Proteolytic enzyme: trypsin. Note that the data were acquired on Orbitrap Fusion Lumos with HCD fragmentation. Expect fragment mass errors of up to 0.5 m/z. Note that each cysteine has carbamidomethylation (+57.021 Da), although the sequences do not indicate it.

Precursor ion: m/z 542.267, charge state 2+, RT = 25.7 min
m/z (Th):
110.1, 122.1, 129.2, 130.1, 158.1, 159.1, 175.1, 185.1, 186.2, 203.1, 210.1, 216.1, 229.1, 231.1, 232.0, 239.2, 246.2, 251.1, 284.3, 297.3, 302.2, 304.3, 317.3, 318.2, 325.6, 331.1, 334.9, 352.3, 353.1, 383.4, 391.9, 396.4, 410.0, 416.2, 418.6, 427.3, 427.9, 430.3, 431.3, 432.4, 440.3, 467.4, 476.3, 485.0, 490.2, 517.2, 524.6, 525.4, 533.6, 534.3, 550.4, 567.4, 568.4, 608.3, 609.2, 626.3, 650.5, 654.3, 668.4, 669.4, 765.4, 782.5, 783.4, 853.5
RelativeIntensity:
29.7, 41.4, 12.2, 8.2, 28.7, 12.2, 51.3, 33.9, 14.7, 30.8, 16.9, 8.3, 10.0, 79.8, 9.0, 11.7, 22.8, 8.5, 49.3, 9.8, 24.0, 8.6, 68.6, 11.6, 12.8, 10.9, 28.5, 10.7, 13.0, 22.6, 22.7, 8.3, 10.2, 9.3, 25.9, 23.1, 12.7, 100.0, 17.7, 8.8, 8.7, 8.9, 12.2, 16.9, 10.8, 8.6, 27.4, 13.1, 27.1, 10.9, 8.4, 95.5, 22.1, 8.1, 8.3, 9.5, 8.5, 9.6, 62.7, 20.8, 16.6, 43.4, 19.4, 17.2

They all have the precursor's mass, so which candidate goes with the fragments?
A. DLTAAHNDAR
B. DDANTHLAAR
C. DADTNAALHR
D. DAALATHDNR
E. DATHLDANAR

It's B: DDANTHLAAR. Matches among the b and y ions: 6 for A, 18 for B, 8 for C, 2 for D and 4 for E.

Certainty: 99%
Peak annotations: immonium H (110.1) | y1 (175.1) | a2 (203.1) | y2-17 (229.1) | b2 (231.1) | y2 (246.2) | y5^2 (284.3) | b3 (302.2) | y3 (317.3) | y6^2 (334.9) | y7^2 (391.9) | b4 (416.2) | y8^2 (427.3) | y4 (430.3) | y4 13C (431.3) | y9^2 (485.0) | b5 (517.2) | p-18^2 (533.6) | y5-17 (550.4) | y5 (567.4) | y5 13C (568.4) | b6 (654.3) | y6 (668.4) | y6 13C (669.4) | y7-17 (765.4) | y7 (782.5) | y7 13C (783.4) | y8 (853.5)